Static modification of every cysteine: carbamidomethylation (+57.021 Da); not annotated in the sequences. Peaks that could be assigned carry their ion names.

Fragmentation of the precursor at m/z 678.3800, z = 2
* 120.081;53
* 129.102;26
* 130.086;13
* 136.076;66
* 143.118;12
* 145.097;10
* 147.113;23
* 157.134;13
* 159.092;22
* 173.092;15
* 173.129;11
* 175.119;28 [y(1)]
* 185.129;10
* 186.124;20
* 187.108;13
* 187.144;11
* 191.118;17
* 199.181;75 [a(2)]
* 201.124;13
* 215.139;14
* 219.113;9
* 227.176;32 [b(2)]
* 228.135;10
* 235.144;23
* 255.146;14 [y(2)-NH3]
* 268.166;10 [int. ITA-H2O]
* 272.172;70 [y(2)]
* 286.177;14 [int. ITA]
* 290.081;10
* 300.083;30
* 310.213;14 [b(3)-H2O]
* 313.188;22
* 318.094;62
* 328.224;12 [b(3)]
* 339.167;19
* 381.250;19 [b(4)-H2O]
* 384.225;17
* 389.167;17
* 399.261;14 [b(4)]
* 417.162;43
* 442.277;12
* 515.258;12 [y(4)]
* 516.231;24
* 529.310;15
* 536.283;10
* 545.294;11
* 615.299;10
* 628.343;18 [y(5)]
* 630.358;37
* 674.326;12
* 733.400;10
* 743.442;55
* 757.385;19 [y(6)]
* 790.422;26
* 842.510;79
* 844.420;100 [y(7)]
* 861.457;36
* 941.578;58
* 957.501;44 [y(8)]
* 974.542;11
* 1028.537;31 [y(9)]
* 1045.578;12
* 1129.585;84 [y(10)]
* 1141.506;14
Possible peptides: {"LITALSELNEPR": "99%"}
Mods: none | Molecular formula: C59H102N16O20 | Monoisotopic mass: 1354.7456 Da | Precursor error: -0.1 ppm | Matched intensity: 37% | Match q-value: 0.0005 | Precursor neutral mass: 1354.745 Da | Peptide ends: one end was not made by the enzyme

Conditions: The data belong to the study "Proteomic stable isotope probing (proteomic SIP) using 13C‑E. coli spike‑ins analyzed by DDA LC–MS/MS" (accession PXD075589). Recorded for this sample: organism: mouse gut microbiome with Escherichia coli spike-in; material: feces peptides spiked with E. coli peptides; treatment: 13C-labeled E. coli peptide spike-in; dose: 2 atom% 13C. For digestion, trypsin was used. The measurements used Orbitrap Fusion as the mass spectrometer and HCD for fragmentation.